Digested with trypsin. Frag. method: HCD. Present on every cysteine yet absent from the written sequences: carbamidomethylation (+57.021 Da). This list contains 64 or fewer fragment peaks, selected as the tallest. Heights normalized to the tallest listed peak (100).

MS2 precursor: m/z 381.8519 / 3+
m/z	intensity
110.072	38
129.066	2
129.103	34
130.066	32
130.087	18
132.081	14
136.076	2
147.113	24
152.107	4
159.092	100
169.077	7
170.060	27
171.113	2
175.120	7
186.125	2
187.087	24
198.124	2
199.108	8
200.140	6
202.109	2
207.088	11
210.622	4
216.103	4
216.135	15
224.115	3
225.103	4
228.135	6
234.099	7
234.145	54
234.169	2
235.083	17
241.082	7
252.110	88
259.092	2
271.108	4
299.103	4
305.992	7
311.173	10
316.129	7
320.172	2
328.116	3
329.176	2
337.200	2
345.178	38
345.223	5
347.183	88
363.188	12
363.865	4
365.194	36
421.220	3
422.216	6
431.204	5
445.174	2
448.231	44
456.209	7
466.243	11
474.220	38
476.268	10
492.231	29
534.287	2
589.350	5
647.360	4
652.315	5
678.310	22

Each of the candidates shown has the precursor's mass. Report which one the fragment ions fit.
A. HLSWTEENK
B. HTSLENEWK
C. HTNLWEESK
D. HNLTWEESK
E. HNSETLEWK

D
Matched b and y ions by option: 1 for A, 1 for B, 7 for C, 9 for D and 2 for E.

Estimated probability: 0.99
Interpreted peaks:
| m/z | ion |
|---|---|
| 147.113 | y1 |
| 234.145 | y2 |
| 363.188 | y3 |
| 492.231 | y4 |
| 678.310 | y5 |
| 252.110 | b2 |
| 365.194 | b3 |
| 466.243 | b4 |
| 652.315 | b5 |
| 129.103 | y1-18 |
| 130.087 | y1-17 |
| 216.135 | y2-18 |
| 345.178 | y3-18 |
| 474.220 | y4-18 |
| 234.099 | b2-18 |
| 235.083 | b2-17 |
| 347.183 | b3-18 |
| 448.231 | b4-18 |
| 224.115 | a2 |
| 337.200 | a3 |
| 200.140 | internal-NL-28 |
| 228.135 | internal-NL |
| 241.082 | internal-EE-18 |
| 259.092 | internal-EE |
| 316.129 | internal-WE |
| 445.174 | internal-WEE |
| 110.072 | imm. H |
| 159.092 | imm. W |